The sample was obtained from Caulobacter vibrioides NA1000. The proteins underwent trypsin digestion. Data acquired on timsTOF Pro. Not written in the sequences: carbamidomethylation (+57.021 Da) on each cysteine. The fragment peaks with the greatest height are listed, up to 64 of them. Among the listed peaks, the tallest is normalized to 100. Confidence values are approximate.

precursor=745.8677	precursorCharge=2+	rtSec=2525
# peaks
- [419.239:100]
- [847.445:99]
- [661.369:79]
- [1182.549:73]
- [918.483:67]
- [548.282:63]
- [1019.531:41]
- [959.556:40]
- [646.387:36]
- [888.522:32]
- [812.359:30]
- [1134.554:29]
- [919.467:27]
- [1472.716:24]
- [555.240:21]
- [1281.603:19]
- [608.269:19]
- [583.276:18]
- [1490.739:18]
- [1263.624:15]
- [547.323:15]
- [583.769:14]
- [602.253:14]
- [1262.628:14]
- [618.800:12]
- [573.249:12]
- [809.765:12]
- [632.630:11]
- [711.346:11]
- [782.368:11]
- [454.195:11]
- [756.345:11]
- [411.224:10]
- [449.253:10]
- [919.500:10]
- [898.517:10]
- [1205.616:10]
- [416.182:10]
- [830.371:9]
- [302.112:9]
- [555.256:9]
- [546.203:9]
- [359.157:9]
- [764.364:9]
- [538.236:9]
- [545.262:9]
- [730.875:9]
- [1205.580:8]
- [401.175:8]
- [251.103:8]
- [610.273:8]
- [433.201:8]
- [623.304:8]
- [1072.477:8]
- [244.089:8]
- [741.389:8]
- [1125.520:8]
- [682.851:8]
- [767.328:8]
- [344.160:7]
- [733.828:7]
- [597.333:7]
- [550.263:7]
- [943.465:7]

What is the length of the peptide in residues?
The peptide is 13 residues long.

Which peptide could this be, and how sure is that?
1) EVGADTAWLEPFR (confidence 0.99)

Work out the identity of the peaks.
int. ADTA: 359.16
y3: 419.24
b5-H2O: 454.20
y4: 548.28
b6-H2O: 555.24
b6: 573.25
y11-NH3++: 623.30
y5: 661.37
b8-H2O: 812.36
b8: 830.37
y6: 847.45
y7: 918.48
b9: 943.47
y8: 1019.53
b10: 1072.48
y9: 1134.55
y10: 1205.58
y11: 1262.63
y11 M+1: 1263.62

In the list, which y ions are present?
y3, y4, y5, y6, y7, y8, y9, y10 and y11.